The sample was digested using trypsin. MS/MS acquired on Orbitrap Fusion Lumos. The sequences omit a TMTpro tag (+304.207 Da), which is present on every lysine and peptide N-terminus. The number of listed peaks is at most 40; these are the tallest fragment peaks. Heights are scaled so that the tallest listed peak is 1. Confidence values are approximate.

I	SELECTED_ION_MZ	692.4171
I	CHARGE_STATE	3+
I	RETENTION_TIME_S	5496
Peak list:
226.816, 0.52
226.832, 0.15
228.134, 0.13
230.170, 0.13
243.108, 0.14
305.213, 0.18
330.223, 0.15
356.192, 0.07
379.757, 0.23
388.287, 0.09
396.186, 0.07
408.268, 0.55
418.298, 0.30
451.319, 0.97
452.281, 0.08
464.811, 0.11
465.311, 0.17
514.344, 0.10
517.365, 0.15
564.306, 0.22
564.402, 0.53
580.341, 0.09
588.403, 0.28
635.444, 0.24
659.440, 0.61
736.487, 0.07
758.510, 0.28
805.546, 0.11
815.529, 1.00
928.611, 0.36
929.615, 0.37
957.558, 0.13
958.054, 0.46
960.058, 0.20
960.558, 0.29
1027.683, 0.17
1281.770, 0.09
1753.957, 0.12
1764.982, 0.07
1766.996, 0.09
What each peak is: 451.319 = y1 +K | 564.402 = y2 +I | 635.444 = y3 +A | 736.487 = y4 +T | 1281.770 = y9 | 452.281 = b1 +F | 580.341 = b2 +Q | 305.213 = tag ion
Proposed sequence: FQLTPVDVITAIK + a sodium ion in place of a proton (+21.982 Da) (site open)
Chance of being right: 0.90
Precursor neutral mass: 2074.229 Da